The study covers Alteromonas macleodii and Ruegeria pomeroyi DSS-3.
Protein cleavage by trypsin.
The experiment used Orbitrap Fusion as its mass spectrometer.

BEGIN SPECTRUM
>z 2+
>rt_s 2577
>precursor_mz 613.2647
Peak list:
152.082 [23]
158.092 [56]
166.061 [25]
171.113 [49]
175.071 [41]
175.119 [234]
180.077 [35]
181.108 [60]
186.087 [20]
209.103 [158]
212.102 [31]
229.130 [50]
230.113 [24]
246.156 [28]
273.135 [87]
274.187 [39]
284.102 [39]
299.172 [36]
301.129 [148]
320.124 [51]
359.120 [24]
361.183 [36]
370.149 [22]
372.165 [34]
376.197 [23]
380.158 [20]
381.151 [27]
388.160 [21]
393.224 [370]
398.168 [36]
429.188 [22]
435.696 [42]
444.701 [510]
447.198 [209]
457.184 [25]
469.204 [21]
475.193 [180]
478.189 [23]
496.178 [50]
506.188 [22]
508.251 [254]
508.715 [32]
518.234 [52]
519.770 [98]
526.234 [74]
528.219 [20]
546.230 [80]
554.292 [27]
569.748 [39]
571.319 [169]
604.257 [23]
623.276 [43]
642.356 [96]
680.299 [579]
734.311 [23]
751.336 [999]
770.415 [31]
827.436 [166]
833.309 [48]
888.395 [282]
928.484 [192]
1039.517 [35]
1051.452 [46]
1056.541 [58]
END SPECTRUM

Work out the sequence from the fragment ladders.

The precursor has m/z 613.2647 and charge 2+, which gives a neutral mass of 1224.515 Da.

The y-ion series, read from the C-terminus, with a start of 19.018 (water plus a proton):
y1 175.119: +156.101 = R
y2 246.156: +71.037 = A
y3 393.224: +147.068 = F
y4 508.251: +115.027 = D
y5 623.276: +115.025 = D
y6 680.299: +57.023 = G
y7 751.336: +71.037 = A
y8 888.395: +137.059 = H
y9 1051.452: +163.057 = Y
What remains between the final y ion and the whole peptide (MH+)? 174.07 = possibly S + S

b ladder, starting at 1.007 for a proton, read from the N-terminus:
b2 175.071: +174.064 = possibly S + S
b4 475.193: +300.122 = a gap that could be H + Y, or N + W
b5 546.230: +71.037 = A
b ion 833.309: +287.079 = an open gap
What is left from the last b ion to MH+ less water: 374.20 = an open gap

Combined: <174.064>YHAGDDFAR. These steps give only the mass of each gap.

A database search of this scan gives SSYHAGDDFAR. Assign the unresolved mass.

174.064 = SS (calculated 174.064)
Calculated mass 1224.516 Da; observed 1224.515 Da.

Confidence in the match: confident, 99%
Marked peaks: 158.09 = y1-NH3 | 175.07 = b2 | 175.12 = y1 | 181.11 = HA-CO internal | 209.10 = HA internal | 229.13 = y2-NH3 | 246.16 = y2 | 273.14 = YH-CO internal | 301.13 = YH internal | 320.12 = b3-H2O | 359.12 = AGDD internal | 370.15 = SYH-H2O internal | 372.17 = YHA internal | 376.20 = y3-NH3 | 381.15 = HAGD internal | 388.16 = SYH internal | 393.22 = y3 | 429.19 = YHAG internal | 435.70 = y8-H2O++ | 444.70 = y8++ | 447.20 = a4 | 457.18 = b4-H2O | 475.19 = b4 | 508.25 = y4 | 518.23 = a5 | 526.23 = y9++ | 528.22 = b5-H2O | 546.23 = b5 | 569.75 = y10++ | 604.26 = precursor-H2O++ | 623.28 = y5 | 680.30 = y6 | 734.31 = y7-NH3 | 751.34 = y7 | 833.31 = b8 | 888.40 = y8 | 1051.45 = y9
Likely also present: AVQTGQAPIGER, 2+, precursor 613.83. Ions: 171.11 = b2 | 299.17 = b3 | 361.18 = y3 | 571.32 = y5 | 642.36 = y6 | 770.42 = y7 | 827.44 = y8 | 928.48 = y9 | 1056.54 = y10